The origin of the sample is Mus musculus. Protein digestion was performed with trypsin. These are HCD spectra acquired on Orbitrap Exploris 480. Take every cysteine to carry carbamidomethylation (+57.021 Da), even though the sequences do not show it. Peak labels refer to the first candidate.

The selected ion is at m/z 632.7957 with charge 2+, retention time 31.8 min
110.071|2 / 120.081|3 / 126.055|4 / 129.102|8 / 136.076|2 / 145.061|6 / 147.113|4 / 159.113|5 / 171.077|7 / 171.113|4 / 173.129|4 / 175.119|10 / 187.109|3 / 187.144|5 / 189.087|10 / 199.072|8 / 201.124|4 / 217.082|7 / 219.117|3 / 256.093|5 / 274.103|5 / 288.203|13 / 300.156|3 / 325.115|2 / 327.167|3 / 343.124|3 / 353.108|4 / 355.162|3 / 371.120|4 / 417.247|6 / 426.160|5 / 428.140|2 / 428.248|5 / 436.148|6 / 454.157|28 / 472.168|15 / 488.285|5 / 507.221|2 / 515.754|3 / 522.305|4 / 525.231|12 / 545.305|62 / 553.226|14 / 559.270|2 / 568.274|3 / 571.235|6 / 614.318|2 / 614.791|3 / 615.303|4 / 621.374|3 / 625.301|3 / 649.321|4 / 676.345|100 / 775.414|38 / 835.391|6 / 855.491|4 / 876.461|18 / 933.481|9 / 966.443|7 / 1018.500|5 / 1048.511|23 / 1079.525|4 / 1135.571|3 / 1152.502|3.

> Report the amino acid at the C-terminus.
R, arginine.

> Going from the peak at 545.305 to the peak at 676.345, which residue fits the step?
The spacing comes out at 131.040. That corresponds to methionine (M), residue mass 131.040.

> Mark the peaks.
175.119 → y1 +R
288.203 → y2 +L
417.247 → y3 +E
488.285 → y4 +A
545.305 → y5 +G
676.345 → y6 +M
775.414 → y7 +V
876.461 → y8 +T
933.481 → y9 +G
1048.511 → y10 +N[+0.9840]
568.274 → y11^2 +S
217.082 → b2 +ES
515.754 → y10-H2O^2
559.270 → y11-H2O^2
199.072 → b2-H2O
371.120 → b4-H2O
472.168 → b5-H2O
571.235 → b6-H2O
189.087 → a2
173.129 → TV-CO internal
201.124 → TV internal
256.093 → N[+0.9840]GT-H2O internal
274.103 → N[+0.9840]GT internal

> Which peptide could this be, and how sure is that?
ESN[+0.9840]GTVMGAELR
How sure: 0.99

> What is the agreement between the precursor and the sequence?
theoretical_mz=632.7955; error=+0.3 ppm.

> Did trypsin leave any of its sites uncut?
None present.

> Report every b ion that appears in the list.
b2.